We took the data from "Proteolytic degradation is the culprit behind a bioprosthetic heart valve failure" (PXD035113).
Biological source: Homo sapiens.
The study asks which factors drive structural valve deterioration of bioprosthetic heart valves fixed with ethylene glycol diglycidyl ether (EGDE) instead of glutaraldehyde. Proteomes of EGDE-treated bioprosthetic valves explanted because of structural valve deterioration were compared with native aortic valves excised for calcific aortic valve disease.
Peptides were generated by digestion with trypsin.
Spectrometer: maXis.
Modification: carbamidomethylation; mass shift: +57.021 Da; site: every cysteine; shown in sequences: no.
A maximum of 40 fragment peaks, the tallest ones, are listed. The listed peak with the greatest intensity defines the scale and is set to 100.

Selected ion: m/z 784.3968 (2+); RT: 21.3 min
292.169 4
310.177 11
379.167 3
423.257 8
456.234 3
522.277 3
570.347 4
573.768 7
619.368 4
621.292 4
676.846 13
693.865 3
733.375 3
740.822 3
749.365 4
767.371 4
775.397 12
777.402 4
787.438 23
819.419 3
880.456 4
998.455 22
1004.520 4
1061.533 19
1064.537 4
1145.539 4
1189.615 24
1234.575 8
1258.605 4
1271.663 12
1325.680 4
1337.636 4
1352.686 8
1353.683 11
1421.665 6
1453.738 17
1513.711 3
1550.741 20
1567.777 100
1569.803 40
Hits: {"NTYKEQYAFLYK": "high, 99%"}
Chemical formula: C75H106N16O21 | Calculated mass: 1566.7718 Da | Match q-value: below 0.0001 | Organism: Homo sapiens | Measured neutral mass: 1566.779 Da
Peak assignments:
1567.777: p
1189.615: y9
998.455: b8
1061.533: y8
1453.738: y11
676.846: y10^2+
775.397: p-H2O^2+
1353.683: y10 isotope
310.177: y2
1352.686: y10
423.257: y3
1421.665: b11
1258.605: b10
621.292: b10-NH3^2+
1145.539: b9
379.167: b3